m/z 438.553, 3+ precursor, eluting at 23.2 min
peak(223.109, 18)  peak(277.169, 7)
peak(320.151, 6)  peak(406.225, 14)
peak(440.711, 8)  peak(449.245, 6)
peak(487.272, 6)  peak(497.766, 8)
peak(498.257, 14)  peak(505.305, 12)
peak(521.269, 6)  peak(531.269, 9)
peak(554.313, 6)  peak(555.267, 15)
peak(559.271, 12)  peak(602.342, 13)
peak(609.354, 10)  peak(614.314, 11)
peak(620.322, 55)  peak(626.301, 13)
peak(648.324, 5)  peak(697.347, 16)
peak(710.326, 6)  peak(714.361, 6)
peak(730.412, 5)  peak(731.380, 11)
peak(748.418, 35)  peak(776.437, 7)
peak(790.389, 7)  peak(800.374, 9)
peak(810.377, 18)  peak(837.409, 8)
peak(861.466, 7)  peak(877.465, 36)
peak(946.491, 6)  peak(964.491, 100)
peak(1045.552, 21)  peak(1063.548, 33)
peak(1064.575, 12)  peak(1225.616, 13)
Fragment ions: 964.491: y9+ | 620.322: y6+ | 877.465: y8+ | 748.418: y7+ | 1063.548: y10+ | 1045.552: y10-H2O+ | 223.109: a2+ | 406.225: y4+ | 505.305: y5+ | 731.380: y7-NH3+ | 946.491: y9-H2O+ | 730.412: y7-H2O+
Peptide: SYVSEKDVTSAK
How sure: 99%
Source protein: Leucine-rich PPR motif-containing protein, mitochondrial (LRPPRC, P42704); Protein positions: 1327-1338; Observed mass: 1312.637 Da

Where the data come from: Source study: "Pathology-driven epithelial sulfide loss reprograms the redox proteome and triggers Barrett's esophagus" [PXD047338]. The biological material was derived from Homo sapiens. The sample: material: esophageal biopsy. The protease here was trypsin. Measured on timsTOF Pro 2.